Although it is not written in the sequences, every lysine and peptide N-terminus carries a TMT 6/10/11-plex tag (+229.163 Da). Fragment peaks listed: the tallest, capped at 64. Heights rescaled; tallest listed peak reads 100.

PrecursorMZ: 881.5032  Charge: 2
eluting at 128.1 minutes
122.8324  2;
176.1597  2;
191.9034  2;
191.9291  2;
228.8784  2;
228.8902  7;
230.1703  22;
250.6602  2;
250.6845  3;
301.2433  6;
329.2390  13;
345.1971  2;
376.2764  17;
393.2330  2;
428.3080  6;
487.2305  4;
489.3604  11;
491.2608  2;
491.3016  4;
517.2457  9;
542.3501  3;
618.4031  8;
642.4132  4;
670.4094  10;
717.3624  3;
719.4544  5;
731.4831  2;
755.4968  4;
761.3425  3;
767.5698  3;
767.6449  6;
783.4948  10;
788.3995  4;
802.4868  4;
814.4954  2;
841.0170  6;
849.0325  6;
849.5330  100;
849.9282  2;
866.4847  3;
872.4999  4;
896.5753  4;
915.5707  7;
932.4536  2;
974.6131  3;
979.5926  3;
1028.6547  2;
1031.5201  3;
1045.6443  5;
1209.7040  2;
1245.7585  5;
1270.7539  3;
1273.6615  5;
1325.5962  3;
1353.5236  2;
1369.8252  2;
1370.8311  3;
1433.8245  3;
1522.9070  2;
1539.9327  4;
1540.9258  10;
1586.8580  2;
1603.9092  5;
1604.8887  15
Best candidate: DGDSLAGSVLELK [99%]
Molecular formula: C71[13C]8H134N16[15N]2O26 | Calculated mass: 1760.9926 Da | Error: -0.4 ppm | Bonds covered: 9 of 12 | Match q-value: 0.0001 | Neutral mass: 1760.992 Da
What each peak is: whole tag = 230.17, y1 = 376.28, y2 = 489.36, b3 = 517.25, y3 = 618.40, y10 = 1245.76, y8 = 1045.64, parent-H2O++ = 872.50, b6 = 788.40, b9 = 1031.52, b5 = 717.36, y7 = 974.61, b8 = 932.45, y4 = 731.48, b1 = 345.20

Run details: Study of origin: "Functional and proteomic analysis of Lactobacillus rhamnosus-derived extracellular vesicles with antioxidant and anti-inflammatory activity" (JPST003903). Sample species: Lacticaseibacillus rhamnosus. The sample: strain: BS-Pro-8 (KCTC 15876BP); material: bacterial vesicles (extracellular vesicles and cell-derived vesicles, pooled); method: TMT 6-plex, nano-LC C18, Orbitrap Exploris 480; tmt channels: extracellular vesicles and cell-derived vesicles. Digested with trypsin. How were the ions fragmented? By HCD.